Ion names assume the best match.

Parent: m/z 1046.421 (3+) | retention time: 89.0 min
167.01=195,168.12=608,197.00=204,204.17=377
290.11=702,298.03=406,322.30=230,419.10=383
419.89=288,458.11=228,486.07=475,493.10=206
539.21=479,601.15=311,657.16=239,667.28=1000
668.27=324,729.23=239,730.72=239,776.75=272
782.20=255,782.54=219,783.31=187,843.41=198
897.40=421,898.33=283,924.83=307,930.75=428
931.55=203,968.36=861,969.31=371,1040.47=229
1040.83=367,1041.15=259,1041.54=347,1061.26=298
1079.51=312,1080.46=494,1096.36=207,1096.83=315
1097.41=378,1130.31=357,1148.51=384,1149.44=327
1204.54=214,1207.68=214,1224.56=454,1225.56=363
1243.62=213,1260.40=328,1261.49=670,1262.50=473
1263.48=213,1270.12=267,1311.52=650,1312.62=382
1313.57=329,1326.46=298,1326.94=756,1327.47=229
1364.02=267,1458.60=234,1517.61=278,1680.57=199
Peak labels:
* 322.30 = y2
* 458.11 = a4
* 486.07 = b4
* 539.21 = y4
* 601.15 = b5
* 667.28 = y5
* 668.27 = y5 iso1
* 729.23 = b6
* 782.20 = y6
* 843.41 = b7
* 897.40 = y7
* 898.33 = y7 iso1
* 930.75 = y23+++
* 968.36 = y8
* 969.31 = y8 iso1
* 1040.47 = prec-H2O+++
* 1061.26 = b9
* 1096.36 = y9
* 1224.56 = y10
* 1225.56 = y10 iso1
* 1261.49 = b11
* 1262.50 = b11 iso1
* 1311.52 = y11
* 1312.62 = y11 iso1
* 1326.94 = y22++
* 1458.60 = y12
Assignment: STC[Carbamidomethyl]HN[Deamidated]QNSMSIC[Carbamidomethyl]EEFSQQADDKGC[Carbamidomethyl]FR (probable)
Modified residues: carbamidomethylation on C3, deamidation on N5, carbamidomethylation on C12 and carbamidomethylation on C24 | Molecular formula: C124H189N39O49S4 | Calculated monoisotopic mass: 3136.2379 Da | Matched intensity: 48% | Bond coverage: 17 of 25 | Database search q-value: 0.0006 | Protein's organism: Mus musculus | Neutral mass: 3136.241 Da

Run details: Derived from Mus musculus. The protein sample was treated with trypsin for digestion. Expect fragment mass errors of up to 0.5 m/z.